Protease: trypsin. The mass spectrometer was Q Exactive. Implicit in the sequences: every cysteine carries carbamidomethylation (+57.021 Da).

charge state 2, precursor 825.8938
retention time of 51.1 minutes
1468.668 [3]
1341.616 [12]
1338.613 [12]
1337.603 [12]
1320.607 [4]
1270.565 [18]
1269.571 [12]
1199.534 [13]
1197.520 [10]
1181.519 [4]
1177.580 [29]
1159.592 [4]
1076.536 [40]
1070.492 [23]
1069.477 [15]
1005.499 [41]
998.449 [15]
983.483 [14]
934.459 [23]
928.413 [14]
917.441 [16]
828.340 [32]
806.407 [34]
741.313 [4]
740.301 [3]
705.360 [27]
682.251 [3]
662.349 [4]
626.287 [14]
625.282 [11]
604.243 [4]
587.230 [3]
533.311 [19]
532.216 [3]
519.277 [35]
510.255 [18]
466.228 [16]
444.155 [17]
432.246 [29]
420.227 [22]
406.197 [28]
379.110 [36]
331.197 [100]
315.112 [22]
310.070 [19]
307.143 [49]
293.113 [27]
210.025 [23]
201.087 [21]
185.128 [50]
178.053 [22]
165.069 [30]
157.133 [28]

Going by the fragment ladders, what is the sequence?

The precursor has m/z 825.8938 and charge 2+, which gives a neutral mass of 1649.773 Da.

For the y series, read from the C-terminus and start from water plus a proton (19.018):
y(n) 331.197: +312.179 = an unread stretch
y(n) 432.246: +101.049 = T
y(n) 519.277: +87.031 = S
y(n) 705.360: +186.083 = W
y(n) 806.407: +101.047 = T
y(n) 934.459: +128.052 = Q
y(n) 1005.499: +71.040 = A
y(n) 1076.536: +71.037 = A
y(n) 1177.580: +101.044 = T
y(n) 1337.603: +160.023 = C(+57.02)
The whole peptide (MH+) lies 313.18 above the last y ion, matching an unread stretch

The b series is read from the N-terminus and starts from a proton (1.007):
b2 185.128: +184.121 = a gap consistent with A + L/I
b(n) 1320.607: +1135.479 = an unread stretch
Spacing between the final b ion and MH+ minus water: 312.16 = an unread stretch

Joining the ladders at b 185.128 and y 1337.603: 129.06 = E

The steps fix (184.121 Da)ECTAAQTWST(312.179 Da), where a mass stands for residues that they leave open.

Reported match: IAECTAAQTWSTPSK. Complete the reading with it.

IA accounts for the 184.121 gap (calc. 184.121).
PSK accounts for the 312.179 gap (calc. 312.180).
Calculated mass 1649.772 Da; observed 1649.773 Da.

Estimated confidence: 99%
Annotation:
- y3, 331.197
- b2, 185.128
- y9, 1005.499
- y10, 1076.536
- y5, 519.277
- y7, 806.407
- y11, 1177.580
- y4, 432.246
- a2, 157.133
- y6, 705.360
- y8, 934.459
- int. AE, 201.087
- y8-NH3, 917.441
- b9-H2O, 928.413
- y12+i, 1338.613
- y12, 1337.603
- y11-H2O, 1159.592
- b12, 1320.607